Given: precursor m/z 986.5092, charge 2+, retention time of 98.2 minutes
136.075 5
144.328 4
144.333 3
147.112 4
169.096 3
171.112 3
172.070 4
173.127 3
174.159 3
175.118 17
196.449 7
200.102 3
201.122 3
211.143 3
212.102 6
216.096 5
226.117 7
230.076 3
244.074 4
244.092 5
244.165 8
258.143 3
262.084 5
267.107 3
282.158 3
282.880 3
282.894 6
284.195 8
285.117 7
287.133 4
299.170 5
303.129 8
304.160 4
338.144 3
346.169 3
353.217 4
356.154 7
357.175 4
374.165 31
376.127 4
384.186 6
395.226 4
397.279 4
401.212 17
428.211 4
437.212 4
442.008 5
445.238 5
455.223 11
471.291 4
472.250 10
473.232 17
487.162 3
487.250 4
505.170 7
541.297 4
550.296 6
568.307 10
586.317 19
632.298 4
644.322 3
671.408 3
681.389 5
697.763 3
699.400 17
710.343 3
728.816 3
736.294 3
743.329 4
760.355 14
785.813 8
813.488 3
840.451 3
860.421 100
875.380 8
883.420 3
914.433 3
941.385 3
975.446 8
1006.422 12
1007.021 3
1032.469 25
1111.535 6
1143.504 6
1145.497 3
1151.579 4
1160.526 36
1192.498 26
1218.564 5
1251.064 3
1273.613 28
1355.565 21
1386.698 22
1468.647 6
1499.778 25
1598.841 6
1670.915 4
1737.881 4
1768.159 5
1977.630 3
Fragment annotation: 175.118 y1+ +R, 304.160 y2+ +E, 401.212 y3+ +P, 472.250 y4+ +A, 860.421 y7+ +PYQ, 975.446 y8+ +D, 1032.469 y9+ +G, 1160.526 y10+ +Q, 1273.613 y11+ +I, 1386.698 y12+ +L, 1499.778 y13+ +L, 1598.841 y14+ +V, 303.129 b3+ +SSQ, 374.165 b4+ +A, 473.232 b5+ +V, 586.317 b6+ +L, 699.400 b7+ +L, 287.133 y2-NH3+, 384.186 y3-NH3+, 1143.504 y10-NH3+, 285.117 b3-H2O+, 356.154 b4-H2O+, 455.223 b5-H2O+, 568.307 b6-H2O+, 681.389 b7-H2O+, 346.169 a4+, 445.238 a5+, 671.408 a7+, 169.096 internal AP, 171.112 internal AV, 200.102 internal QA, 216.096 internal SQ, 284.195 internal AVL, 299.170 internal QAV, 397.279 internal AVLL, 136.075 imm Y
Potential peptides:
  SSQAVLLIQGDPYQAPER - firm, 99%
Modified residues: none
Share of listed intensity explained: 60%
Bonds covered: 13 of 17
Protein's organism: Sparus aurata
Neutral mass: 1971.004 Da

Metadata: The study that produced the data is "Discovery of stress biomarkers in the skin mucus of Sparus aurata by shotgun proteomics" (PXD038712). Species of origin: Sparus aurata. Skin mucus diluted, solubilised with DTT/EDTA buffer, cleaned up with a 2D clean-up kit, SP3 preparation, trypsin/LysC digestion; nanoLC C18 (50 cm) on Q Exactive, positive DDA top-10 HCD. Conditions of this sample: material: skin mucus; treatment: hypoxia. Proteolytic enzyme: trypsin. Spectra were acquired on Q Exactive.